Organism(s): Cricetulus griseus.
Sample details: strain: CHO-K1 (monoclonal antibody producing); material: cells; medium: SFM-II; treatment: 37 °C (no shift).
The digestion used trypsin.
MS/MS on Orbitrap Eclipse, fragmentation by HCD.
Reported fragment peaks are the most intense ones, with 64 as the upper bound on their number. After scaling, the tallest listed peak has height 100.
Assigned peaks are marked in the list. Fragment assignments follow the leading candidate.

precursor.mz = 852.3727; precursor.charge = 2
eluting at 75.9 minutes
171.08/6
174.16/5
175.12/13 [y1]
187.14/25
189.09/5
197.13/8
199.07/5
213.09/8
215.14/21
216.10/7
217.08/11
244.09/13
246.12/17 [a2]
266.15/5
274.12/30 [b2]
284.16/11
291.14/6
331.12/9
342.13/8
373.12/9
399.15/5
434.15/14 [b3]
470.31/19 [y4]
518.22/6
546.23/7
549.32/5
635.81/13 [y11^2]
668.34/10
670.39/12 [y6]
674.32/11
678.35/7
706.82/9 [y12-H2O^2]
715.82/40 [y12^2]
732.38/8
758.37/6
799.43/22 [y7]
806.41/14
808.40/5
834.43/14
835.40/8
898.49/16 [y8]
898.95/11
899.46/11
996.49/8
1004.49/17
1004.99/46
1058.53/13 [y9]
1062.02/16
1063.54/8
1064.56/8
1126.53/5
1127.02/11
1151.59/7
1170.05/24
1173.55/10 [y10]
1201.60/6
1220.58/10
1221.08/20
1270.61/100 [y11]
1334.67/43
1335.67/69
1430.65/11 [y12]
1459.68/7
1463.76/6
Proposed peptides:
1. SWC[Carbamidomethyl]PDC[Carbamidomethyl]VEAEPVVR - 0.99
Bond coverage: 9 of 13
Measured neutral mass: 1702.731 Da
Probably co-isolated: ITSENPDEGFKPSSGTVQELNFR [z=3] - b2 215.14, y4 549.32, y5 678.35, y6 806.41, y12 1334.67